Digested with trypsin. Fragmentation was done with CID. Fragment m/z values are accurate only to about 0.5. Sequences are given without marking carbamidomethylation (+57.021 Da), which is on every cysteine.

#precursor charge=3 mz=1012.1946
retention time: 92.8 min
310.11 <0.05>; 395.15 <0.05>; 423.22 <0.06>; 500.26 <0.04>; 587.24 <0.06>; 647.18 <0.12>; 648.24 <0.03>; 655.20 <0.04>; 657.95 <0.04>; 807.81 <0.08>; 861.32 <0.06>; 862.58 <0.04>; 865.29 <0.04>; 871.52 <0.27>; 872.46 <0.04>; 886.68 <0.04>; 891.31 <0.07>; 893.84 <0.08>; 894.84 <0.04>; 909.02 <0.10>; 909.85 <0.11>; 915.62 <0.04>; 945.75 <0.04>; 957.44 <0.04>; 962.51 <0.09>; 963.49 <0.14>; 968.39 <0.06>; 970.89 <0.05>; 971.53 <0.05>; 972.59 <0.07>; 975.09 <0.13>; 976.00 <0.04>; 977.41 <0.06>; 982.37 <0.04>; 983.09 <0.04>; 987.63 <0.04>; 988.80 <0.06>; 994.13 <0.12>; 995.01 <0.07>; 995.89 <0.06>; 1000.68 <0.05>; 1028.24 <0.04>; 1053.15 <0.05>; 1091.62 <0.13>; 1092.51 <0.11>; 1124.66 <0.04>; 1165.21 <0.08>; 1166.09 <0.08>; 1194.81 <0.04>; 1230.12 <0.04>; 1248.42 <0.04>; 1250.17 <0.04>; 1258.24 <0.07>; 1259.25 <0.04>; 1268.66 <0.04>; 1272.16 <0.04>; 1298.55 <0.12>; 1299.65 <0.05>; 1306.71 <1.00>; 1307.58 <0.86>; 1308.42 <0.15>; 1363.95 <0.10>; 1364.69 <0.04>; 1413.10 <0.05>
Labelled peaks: 500.26: y4+ | 647.18: y5+ +F | 861.32: y7+ +TI | 962.51: y8+ +T | 1091.62: y18++ | 1165.21: y19++ +F | 1258.24: y21++ +GE | 1306.71: y22++ +P | 871.52: y22+++ | 310.11: b3+ +LPV | 423.22: b4+ +L | 648.24: y5+ M+1
Leading candidate: LPVLPGEFPTLNDWENHLTTIFPEVR
P(correct): 0.90
Elemental formula: C142H212N34O40
Intensity explained: 34%
Measured neutral mass: 3033.562 Da